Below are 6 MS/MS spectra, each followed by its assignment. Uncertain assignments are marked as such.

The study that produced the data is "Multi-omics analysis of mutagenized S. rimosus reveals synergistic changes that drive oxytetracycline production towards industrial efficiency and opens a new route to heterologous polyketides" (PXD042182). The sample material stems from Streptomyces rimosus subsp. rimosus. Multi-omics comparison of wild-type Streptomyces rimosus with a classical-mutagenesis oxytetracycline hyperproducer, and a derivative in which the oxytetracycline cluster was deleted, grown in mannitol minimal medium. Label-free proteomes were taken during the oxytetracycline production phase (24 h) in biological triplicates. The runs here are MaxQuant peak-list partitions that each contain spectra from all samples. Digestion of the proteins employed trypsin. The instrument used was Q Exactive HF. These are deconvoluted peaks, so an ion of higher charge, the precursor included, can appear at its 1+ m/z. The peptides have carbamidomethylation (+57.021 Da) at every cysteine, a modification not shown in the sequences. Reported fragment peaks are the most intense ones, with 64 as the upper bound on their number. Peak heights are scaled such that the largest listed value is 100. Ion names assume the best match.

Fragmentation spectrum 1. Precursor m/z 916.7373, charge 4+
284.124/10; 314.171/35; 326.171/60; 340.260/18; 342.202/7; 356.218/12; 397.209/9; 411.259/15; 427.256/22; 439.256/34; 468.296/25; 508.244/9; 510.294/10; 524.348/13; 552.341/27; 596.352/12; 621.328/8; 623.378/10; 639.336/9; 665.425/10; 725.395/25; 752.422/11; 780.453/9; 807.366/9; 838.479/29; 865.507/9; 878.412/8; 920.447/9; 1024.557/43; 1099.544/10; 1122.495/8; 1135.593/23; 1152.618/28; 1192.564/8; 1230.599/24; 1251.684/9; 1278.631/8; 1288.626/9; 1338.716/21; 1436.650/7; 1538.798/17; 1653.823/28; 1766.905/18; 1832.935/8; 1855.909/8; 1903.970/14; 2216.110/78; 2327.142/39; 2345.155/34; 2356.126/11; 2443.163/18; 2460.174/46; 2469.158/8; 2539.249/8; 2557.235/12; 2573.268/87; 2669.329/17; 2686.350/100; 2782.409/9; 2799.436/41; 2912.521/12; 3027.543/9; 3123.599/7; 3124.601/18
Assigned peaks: y4 (468.296) | y5 +Q (596.352) | y6 +E (725.395) | y7 +L (838.479) | y8 +W (1024.557) | y9 +Q (1152.618) | y10 +V (1251.684) | y11 +S (1338.716) | y13 +AE (1538.798) | y14 +D (1653.823) | y15 +L (1766.905) | y16 +H (1903.970) | y19 +PTN (2216.110) | y20 +E (2345.155) | y21 +D (2460.174) | y21²⁺ (1230.599) | y22 +L (2573.268) | y23 +L (2686.350) | y24 +L (2799.436) | y25 +L (2912.521) | y26 +D (3027.543) | y27 +P (3124.601) | b3 +LLL (340.260) | b7 (752.422) | b8 +L (865.507) | y9-NH3 (1135.593) | y20-H2O (2327.142) | y21-NH3 (2443.163) | y22-NH3²⁺ (1278.631) | y23-NH3 (2669.329) | y24-NH3 (2782.409) | int APD (284.124) | int LEA (314.171) | int PDL (326.171) | int DLL (342.202) | int LLE (356.218) | int APDL (397.209) | int LLEA (427.256) | int PDLL (439.256) | int PDLLL (552.341) | int PDLLLL (665.425)
Suggested sequence: LLLEAPDLLLLDEPTNHLDAESVQWLEQHLAK - 0.99

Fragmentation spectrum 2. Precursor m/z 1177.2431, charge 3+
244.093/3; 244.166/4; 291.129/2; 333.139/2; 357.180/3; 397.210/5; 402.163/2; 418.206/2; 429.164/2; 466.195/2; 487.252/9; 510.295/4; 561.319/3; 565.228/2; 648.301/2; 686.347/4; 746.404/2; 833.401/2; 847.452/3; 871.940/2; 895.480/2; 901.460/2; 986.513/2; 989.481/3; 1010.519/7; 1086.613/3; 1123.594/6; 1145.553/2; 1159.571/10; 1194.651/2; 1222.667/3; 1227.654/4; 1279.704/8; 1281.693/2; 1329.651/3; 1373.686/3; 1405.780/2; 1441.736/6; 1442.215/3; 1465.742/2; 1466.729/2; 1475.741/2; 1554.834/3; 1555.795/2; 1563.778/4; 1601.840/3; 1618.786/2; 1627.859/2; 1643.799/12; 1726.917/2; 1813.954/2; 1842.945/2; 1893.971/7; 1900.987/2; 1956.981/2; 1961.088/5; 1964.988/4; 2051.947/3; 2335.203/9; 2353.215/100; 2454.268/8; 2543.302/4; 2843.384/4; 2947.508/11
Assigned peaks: y2 +PK (244.166) | y8 (746.404) | y9 +T (847.452) | y10 +Y (1010.519) | y11 +I (1123.594) | y12 +V (1222.667) | y18 (1893.971) | y19 +A (1964.988) | y24 (2454.268) | y24²⁺ (1227.654) | y28²⁺ (1441.736) | b2 +QD (244.093) | b3 +L (357.180) | b6 +SGF (648.301) | b32²⁺ (1643.799) | int TSGS (333.139) | int VAPE (397.210) | int PDTD (429.164) | int PGVHVA (561.319)
Suggested sequence: QDLSGFPDTDPGVHVAPENPAYVIYTSGSTGLPK - 0.90

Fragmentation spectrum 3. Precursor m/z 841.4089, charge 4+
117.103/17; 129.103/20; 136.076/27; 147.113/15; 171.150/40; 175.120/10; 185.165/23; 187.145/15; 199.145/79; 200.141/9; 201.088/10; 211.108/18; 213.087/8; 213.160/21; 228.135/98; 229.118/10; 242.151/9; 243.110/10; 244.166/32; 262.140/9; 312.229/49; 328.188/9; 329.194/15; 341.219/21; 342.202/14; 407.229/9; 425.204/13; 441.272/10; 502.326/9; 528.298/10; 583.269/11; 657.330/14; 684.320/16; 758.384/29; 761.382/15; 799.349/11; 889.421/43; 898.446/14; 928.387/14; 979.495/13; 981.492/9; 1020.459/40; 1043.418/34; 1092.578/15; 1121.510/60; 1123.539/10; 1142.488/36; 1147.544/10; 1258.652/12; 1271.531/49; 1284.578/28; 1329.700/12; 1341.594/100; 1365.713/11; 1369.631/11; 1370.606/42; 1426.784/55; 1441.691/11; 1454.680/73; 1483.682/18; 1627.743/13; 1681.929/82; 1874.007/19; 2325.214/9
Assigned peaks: y1 +K (147.113) | y2 +P (244.166) | y3 +Y (407.229) | y7 (761.382) | y8 +H (898.446) | y15 (1441.691) | y17 +GE (1627.743) | b8 (979.495) | b9 +L (1092.578) | b12 +TTA (1365.713) | y1-H2O (129.103) | immonium Y (136.076)
Suggested sequence: KHYHVWAGLTTALQEGEAGSGAEAHGPEAYPK - 0.90

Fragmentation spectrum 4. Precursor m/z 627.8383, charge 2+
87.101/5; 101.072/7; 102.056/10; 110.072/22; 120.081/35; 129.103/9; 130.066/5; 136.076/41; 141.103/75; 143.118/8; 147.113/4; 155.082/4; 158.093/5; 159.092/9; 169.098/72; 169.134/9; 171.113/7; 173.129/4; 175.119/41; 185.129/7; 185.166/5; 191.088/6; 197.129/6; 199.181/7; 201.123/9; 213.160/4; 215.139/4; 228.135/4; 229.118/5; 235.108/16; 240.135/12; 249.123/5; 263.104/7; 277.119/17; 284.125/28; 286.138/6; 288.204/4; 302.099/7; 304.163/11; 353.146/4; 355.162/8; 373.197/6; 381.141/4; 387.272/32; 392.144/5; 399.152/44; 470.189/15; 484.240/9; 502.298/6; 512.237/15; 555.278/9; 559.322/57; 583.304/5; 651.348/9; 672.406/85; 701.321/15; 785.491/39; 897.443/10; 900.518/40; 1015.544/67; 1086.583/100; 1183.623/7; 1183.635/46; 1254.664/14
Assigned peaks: y1 +R (175.119) | y3 +LV (387.272) | y4 +D (502.298) | y5 +G (559.322) | y6 +L (672.406) | y7 +I (785.491) | y8 +D (900.518) | y9 +D (1015.544) | y10 +A (1086.583) | y11 +P (1183.635) | b2 +AP (169.098) | b3 +A (240.135) | b4 +D (355.162) | b5 +D (470.189) | y1-NH3 (158.093) | a2 (141.103) | int LG-CO (143.118) | int LG (171.113) | int LV-CO (185.166) | int DI-CO (201.123) | int LV (213.160) | int DI (229.118) | int PAD (284.125) | int LGD (286.138) | int ADD (302.099) | int PADD (399.152) | int PADDI (512.237)
Suggested sequence: APADDILGDLVR - 0.99

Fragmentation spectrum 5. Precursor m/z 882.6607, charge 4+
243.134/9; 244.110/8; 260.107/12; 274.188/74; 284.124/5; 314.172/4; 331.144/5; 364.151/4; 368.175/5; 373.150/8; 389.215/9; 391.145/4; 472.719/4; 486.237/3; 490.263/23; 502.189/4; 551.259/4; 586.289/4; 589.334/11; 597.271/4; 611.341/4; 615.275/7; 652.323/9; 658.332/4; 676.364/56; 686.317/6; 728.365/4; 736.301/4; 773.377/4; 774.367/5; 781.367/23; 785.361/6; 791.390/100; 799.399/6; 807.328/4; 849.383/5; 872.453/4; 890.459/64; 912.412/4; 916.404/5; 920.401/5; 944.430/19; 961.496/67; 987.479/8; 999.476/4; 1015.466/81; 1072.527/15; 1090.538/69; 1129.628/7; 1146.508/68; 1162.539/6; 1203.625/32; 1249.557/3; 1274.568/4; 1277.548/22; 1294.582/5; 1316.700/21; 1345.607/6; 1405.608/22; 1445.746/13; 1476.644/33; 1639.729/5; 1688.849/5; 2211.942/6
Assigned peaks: y2 +VR (274.188) | y3 +D (389.215) | y4 +T (490.263) | y5 +V (589.334) | y6 +S (676.364) | y7 +D (791.390) | y8 +V (890.459) | y9 +A (961.496) | y10 +E (1090.538) | y11 +L (1203.625) | y12 +L (1316.700) | y13 +E (1445.746) | y15 +GW (1688.849) | b3 +MVH (368.175) | b6 +NGI (652.323) | b7 +E (781.367) | b8 +Y (944.430) | b8²⁺ (472.719) | b9 +A (1015.466) | b10 +M (1146.508) | b11 +M (1277.548) | b12 +Q (1405.608) | b13 +A (1476.644) | b16²⁺ +YAE (920.401) | b19 +GWE (2211.942) | y7-H2O (773.377) | y7-NH3 (774.367) | y8-H2O (872.453) | y10-H2O (1072.527) | a9 (987.479) | a11 (1249.557) | int IE (243.134) | int GW (244.110) | int MQ (260.107) | int LEA (314.172) | int MQA (331.144) | int EYA (364.151) | int EGW (373.150) | int MMQ (391.145) | int GWEL (486.237)
Suggested sequence: MVHNGIEYAMMQAYAEGWELLEAVDSVTDVR - 0.99

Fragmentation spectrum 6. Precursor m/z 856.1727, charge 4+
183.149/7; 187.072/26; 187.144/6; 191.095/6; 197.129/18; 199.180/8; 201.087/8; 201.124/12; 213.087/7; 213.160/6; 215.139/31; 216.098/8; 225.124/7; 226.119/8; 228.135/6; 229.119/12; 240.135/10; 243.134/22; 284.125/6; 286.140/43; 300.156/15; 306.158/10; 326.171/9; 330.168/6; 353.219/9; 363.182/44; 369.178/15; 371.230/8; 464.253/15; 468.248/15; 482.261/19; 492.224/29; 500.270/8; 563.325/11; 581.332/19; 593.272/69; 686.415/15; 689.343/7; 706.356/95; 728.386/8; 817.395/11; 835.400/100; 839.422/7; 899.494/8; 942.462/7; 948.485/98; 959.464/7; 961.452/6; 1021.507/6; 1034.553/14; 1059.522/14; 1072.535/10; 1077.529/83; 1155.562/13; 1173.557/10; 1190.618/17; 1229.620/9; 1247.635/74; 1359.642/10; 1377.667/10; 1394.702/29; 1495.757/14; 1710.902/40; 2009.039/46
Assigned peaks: y6 (686.415) | y9 +GQY (1034.553) | y19 (2009.039) | b2 +AE (201.087) | b10 (942.462)
Suggested sequence: AEASDVANAILDGADAVMLSAESSVGQYPIETVK - 0.60